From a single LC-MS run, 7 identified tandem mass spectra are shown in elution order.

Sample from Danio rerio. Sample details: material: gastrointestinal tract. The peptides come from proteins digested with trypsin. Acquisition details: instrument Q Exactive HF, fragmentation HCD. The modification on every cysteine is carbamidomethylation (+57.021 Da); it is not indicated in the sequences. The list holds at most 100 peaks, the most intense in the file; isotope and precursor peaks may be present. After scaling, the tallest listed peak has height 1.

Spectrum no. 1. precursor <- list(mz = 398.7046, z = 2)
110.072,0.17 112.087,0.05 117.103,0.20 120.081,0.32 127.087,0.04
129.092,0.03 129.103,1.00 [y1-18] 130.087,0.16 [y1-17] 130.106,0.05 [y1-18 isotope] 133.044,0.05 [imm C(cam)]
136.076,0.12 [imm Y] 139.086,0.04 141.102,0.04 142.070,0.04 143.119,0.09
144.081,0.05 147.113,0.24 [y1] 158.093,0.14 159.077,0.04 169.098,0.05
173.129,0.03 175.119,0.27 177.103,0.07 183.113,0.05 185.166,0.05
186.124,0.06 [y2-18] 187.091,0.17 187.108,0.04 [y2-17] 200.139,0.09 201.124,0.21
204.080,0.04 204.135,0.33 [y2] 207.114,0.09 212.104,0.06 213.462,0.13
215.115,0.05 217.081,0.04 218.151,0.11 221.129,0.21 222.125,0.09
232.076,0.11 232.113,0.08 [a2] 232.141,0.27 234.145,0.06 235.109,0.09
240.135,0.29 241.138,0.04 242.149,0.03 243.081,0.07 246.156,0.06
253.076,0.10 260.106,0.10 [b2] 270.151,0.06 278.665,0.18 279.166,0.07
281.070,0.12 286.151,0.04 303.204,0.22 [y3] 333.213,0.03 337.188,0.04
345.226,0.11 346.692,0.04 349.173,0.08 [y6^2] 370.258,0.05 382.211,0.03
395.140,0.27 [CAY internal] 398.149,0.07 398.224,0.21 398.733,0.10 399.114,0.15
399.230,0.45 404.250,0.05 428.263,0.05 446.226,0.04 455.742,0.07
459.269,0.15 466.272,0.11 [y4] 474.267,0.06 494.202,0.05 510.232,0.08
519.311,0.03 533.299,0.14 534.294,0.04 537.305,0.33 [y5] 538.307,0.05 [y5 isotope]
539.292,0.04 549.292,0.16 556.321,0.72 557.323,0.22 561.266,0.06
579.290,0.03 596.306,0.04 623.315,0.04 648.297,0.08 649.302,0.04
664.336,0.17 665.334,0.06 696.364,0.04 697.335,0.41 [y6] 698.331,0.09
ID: VCAYVGK
Probability correct: 0.99

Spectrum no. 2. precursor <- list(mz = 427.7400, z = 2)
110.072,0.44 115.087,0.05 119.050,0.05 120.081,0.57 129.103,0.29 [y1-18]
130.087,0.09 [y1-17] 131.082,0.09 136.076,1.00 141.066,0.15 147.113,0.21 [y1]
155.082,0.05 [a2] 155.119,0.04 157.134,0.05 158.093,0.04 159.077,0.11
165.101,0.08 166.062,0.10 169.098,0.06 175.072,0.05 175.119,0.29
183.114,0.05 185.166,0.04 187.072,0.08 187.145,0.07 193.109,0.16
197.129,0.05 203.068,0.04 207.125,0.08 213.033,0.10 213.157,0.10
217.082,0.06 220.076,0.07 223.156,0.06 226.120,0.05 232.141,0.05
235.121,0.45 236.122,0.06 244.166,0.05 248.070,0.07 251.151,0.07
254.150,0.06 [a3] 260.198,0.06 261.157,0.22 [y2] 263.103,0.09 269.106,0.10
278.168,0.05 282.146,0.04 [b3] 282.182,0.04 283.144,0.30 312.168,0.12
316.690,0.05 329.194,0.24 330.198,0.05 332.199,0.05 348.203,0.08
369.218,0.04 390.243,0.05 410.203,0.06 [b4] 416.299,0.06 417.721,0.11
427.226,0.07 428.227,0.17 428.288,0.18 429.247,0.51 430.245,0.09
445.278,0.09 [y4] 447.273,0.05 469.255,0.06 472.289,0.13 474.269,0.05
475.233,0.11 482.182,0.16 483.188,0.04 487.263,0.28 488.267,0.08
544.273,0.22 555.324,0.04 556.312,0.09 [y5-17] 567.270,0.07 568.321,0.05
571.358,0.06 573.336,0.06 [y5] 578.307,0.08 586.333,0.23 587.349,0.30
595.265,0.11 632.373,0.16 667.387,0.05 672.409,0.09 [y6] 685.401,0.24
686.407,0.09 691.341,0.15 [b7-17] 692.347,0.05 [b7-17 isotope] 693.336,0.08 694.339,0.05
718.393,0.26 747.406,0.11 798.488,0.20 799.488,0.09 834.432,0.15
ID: [Gln->pyro-Glu]-QAVQAINK
Probability correct: 0.90

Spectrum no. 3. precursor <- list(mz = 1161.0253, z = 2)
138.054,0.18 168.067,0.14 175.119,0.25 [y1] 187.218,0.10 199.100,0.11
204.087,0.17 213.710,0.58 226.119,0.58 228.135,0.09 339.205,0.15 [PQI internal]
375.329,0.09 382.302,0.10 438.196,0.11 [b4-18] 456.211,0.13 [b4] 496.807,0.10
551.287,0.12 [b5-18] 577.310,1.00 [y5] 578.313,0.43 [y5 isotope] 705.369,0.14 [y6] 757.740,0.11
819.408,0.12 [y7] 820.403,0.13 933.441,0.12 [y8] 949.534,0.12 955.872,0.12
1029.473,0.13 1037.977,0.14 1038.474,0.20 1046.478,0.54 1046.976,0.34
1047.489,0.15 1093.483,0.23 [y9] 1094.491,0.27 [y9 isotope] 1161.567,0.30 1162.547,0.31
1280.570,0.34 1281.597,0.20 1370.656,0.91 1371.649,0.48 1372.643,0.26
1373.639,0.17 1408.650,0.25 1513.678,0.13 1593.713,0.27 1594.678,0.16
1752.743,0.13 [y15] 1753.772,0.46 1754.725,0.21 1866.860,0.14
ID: ETPQICGQNSICNNQPGTFR
Probability correct: 0.90

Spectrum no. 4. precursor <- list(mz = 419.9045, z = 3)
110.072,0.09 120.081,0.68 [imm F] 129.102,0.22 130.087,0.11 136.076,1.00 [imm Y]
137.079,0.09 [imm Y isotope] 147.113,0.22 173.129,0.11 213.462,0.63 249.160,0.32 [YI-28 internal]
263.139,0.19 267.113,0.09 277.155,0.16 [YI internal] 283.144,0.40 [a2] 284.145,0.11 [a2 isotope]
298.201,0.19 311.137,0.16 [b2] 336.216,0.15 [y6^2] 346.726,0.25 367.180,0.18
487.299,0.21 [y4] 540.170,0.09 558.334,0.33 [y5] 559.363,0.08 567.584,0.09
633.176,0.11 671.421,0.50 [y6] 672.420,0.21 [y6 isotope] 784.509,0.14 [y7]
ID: YFYILASKPR
Probability correct: 0.99

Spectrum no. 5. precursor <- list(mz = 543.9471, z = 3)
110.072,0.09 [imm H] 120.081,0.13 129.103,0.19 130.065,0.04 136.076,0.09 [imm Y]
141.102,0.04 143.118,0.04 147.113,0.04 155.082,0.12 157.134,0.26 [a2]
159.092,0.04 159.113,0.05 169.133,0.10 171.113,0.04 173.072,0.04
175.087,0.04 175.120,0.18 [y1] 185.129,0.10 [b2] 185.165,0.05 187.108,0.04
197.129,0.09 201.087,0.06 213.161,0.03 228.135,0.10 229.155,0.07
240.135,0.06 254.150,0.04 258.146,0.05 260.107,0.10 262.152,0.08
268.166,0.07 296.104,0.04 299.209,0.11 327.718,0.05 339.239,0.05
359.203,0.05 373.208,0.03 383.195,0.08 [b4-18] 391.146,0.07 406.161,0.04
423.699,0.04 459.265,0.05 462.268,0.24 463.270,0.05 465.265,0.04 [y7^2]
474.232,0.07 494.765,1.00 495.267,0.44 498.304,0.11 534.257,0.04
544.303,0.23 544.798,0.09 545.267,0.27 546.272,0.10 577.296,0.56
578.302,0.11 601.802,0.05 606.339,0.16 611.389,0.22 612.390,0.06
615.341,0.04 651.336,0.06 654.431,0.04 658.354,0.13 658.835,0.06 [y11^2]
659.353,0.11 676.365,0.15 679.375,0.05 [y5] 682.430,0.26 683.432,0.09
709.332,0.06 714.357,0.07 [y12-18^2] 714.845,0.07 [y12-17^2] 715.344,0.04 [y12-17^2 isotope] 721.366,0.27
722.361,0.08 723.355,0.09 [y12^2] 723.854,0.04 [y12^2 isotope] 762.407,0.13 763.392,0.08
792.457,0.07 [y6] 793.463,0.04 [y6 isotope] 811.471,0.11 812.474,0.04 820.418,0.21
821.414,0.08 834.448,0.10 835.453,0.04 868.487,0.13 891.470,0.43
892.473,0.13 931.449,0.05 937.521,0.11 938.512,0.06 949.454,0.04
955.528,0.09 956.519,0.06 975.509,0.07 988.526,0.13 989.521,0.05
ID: ALESENGHLDLYLR
Probability correct: 0.90
Further peaks fit a co-eluting peptide: IRDLLAEGSVDSLSR [z=3] - y2 262.15, y4 462.27, b4 498.30, y5 577.30, b5 611.39, y6 676.37, b6 682.43, y7 763.39, b7 811.47, y8 820.42, b8 868.49, y9 949.45, b9 955.53

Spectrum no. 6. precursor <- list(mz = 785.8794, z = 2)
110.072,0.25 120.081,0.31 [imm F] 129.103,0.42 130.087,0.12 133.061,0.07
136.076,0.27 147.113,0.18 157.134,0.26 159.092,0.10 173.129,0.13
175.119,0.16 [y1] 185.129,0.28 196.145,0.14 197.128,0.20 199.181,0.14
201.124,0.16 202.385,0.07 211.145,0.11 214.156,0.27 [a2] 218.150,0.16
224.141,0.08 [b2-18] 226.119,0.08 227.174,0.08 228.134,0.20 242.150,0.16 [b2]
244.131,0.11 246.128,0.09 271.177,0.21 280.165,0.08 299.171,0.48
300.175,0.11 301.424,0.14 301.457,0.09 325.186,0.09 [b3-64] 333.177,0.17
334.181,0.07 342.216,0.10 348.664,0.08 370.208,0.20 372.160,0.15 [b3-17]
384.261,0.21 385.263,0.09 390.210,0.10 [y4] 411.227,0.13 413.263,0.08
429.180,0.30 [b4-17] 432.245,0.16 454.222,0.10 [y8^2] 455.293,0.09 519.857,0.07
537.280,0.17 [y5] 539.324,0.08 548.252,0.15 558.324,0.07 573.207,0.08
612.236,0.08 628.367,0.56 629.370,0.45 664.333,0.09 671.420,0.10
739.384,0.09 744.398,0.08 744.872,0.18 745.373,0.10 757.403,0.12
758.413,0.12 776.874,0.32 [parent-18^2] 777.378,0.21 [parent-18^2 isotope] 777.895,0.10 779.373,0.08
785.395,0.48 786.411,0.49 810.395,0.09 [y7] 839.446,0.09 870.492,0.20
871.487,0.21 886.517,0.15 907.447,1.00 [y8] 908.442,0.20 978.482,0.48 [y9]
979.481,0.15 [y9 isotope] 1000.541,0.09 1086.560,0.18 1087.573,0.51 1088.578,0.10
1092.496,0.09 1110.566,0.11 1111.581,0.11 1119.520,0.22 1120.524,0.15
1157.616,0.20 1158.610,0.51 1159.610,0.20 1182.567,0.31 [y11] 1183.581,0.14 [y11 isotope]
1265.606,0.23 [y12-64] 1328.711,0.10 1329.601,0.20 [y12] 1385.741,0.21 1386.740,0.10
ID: QIM[Oxidation]GFAPCIFTGGR
Probability correct: 0.99

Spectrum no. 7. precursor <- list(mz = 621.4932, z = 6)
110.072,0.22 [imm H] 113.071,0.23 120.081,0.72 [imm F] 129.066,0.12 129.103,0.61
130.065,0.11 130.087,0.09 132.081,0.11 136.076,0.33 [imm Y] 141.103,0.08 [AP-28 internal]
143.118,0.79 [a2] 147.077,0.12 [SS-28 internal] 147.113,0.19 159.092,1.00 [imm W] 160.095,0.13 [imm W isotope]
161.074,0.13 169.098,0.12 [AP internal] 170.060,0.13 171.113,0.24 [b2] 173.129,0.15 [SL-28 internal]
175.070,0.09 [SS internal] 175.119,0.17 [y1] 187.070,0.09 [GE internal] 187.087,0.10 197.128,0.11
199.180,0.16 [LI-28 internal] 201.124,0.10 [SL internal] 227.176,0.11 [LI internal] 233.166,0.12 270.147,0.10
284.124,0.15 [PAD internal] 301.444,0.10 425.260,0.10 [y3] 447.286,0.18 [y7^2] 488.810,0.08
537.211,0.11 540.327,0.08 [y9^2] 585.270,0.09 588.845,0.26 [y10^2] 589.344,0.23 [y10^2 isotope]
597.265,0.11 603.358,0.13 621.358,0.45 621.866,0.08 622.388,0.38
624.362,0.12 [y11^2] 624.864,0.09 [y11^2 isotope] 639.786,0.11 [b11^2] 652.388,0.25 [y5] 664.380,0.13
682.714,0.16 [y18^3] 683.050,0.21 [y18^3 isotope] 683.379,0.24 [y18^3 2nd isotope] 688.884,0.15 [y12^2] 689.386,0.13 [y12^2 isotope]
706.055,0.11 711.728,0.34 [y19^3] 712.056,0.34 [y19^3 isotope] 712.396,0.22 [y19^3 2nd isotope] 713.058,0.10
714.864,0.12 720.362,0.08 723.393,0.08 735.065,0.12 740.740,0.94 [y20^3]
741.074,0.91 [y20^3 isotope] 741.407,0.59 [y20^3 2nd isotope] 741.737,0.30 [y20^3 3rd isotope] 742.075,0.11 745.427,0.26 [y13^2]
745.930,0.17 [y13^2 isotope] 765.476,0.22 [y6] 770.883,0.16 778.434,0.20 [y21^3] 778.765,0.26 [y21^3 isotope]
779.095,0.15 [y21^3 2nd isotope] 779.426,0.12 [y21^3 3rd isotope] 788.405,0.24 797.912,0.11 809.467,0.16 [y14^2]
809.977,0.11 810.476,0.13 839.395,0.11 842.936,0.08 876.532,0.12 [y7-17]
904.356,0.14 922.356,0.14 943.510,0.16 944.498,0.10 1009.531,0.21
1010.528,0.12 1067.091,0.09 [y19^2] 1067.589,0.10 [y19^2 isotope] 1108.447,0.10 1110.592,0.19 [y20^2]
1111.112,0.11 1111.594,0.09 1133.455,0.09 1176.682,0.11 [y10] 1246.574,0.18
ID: GLWYDFHTGNSLISSGEEIKLEAPADKINLHLR
Probability correct: 0.99